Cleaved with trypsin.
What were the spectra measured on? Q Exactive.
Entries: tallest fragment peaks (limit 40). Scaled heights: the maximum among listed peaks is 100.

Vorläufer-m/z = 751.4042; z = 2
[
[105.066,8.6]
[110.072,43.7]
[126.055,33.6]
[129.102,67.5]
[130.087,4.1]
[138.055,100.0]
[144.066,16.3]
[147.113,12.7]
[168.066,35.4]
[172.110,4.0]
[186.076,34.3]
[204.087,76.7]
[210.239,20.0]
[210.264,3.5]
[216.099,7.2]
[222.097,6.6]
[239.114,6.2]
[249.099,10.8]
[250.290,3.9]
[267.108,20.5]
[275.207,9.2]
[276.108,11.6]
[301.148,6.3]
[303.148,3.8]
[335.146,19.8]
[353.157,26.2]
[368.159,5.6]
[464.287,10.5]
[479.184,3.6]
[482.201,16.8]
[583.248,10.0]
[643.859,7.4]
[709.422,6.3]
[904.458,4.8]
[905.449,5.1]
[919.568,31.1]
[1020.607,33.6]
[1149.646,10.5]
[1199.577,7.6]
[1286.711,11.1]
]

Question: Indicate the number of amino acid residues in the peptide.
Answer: Peptide length = 13 residues.

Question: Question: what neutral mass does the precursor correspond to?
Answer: In daltons, 1500.794, from (m/z − 1.00728) × 2.

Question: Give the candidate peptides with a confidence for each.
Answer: SQHETPLYTGLKK, 99%

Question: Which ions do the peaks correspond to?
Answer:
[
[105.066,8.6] n/a
[110.072,43.7] H immonium
[126.055,33.6] n/a
[129.102,67.5] y1-H2O
[130.087,4.1] y1-NH3
[138.055,100.0] n/a
[144.066,16.3] n/a
[147.113,12.7] y1
[168.066,35.4] n/a
[172.110,4.0] n/a
[186.076,34.3] n/a
[204.087,76.7] n/a
[210.239,20.0] n/a
[210.264,3.5] n/a
[216.099,7.2] b2
[222.097,6.6] n/a
[239.114,6.2] n/a
[249.099,10.8] n/a
[250.290,3.9] n/a
[267.108,20.5] n/a
[275.207,9.2] y2
[276.108,11.6] n/a
[301.148,6.3] n/a
[303.148,3.8] n/a
[335.146,19.8] b3-H2O
[353.157,26.2] b3
[368.159,5.6] int. HET
[464.287,10.5] n/a
[479.184,3.6] n/a
[482.201,16.8] b4
[583.248,10.0] b5
[643.859,7.4] y11++
[709.422,6.3] y6
[904.458,4.8] n/a
[905.449,5.1] n/a
[919.568,31.1] y8
[1020.607,33.6] y9
[1149.646,10.5] y10
[1199.577,7.6] n/a
[1286.711,11.1] y11
]

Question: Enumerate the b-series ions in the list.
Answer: b2, b3, b4 and b5.

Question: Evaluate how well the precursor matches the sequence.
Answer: The calculated m/z is 751.4041, so the error is +0.1 ppm.